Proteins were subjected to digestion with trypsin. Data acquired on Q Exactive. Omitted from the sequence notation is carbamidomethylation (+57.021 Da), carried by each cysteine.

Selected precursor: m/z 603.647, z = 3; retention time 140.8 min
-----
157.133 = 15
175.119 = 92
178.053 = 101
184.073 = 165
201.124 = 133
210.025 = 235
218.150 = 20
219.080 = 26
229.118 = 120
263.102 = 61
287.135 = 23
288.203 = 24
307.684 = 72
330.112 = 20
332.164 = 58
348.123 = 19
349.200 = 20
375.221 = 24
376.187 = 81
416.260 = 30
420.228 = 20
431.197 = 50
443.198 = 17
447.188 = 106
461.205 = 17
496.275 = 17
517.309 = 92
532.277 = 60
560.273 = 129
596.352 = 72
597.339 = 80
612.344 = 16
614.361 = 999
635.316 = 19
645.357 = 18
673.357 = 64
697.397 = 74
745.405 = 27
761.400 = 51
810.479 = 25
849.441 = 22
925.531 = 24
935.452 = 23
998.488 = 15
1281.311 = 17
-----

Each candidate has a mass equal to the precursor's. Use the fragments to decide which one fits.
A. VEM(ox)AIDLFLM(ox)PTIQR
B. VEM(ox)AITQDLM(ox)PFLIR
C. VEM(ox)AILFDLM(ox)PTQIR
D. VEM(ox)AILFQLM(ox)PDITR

C

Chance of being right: 99%
Assigned peaks:
175.119	y1+
288.203	y2+
416.260	y3+
517.309	y4+
614.361	y5+
307.684	y5++
761.400	y6+
229.118	b2+
447.188	b4+
560.273	b5+
673.357	b6+
935.452	b8+
596.352	y5-H2O+
597.339	y5-NH3+
697.397	y6-CH4SO+
810.479	y7-CH4SO+
496.275	b5-CH4SO+
201.124	a2+
532.277	a5+
219.080	internal M(ox)A
263.102	internal FD
330.112	internal EM(ox)A-H2O
332.164	internal M(ox)AI
348.123	internal EM(ox)A
376.187	internal LFD
461.205	internal EM(ox)AI